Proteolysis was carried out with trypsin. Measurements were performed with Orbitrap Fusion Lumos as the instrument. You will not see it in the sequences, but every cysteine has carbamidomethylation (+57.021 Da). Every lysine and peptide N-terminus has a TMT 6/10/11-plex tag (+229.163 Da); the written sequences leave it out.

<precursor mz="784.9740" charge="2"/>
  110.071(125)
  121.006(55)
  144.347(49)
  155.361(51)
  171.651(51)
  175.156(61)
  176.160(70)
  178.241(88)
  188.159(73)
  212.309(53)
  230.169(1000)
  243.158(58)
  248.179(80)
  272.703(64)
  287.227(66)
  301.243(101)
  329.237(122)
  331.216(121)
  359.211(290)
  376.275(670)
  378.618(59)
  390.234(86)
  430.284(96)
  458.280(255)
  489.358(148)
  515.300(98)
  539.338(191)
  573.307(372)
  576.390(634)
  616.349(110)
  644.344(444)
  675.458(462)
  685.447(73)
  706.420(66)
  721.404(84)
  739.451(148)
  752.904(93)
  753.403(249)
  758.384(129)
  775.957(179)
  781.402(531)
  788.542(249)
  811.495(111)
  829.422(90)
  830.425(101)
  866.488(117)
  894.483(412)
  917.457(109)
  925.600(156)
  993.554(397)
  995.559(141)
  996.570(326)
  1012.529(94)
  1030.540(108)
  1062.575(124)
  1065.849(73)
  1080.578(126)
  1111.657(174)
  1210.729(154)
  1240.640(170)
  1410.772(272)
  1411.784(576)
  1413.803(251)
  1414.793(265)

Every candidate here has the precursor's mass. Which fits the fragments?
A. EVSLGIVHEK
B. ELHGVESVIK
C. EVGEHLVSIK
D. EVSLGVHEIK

C. Ion matches (b and y): 5 for A, 7 for B, 16 for C and 7 for D.

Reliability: 99%
Marked peaks:
immonium H 110.071
intact tag 230.169
a1 331.216
b1 359.211
y1 376.275
a2 430.284
b2 458.280
y2 489.358
b3 515.300
y3 576.390
a4 616.349
b4 644.344
y4 675.458
a5 753.403
b5 781.402
y5 788.542
a6 866.488
b6 894.483
y6 925.600
b7 993.554
b8-H2O 1062.575
b8 1080.578
y8 1111.657
y9 1210.729